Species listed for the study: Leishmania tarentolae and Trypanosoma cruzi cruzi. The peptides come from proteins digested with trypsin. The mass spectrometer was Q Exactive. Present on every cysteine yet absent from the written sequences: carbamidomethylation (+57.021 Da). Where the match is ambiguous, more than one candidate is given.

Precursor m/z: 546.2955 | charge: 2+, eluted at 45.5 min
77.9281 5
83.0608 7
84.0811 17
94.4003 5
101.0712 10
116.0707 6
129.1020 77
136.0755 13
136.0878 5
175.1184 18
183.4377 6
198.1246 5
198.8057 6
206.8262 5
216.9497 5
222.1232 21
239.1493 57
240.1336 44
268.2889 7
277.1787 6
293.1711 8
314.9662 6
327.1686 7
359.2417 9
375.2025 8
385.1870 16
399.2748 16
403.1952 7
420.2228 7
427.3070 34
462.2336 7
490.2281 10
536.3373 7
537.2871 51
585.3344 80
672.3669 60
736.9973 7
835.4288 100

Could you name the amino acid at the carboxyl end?
R, arginine.

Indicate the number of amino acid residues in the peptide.
Number of residues: 9.

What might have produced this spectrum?
* QKYSPEALR (0.99)

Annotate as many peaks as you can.
imm(K-NH3)	84.0811
a1	101.0712
imm(Y)	136.0755
y1	175.1184
b2-H2O	239.1493
b2-NH3	240.1336
y5(2+)	293.1711
y3	359.2417
b3-NH3	403.1952
b3	420.2228
b4-NH3	490.2281
precursor-H2O(2+)	537.2871
y5	585.3344
y6	672.3669
y7	835.4288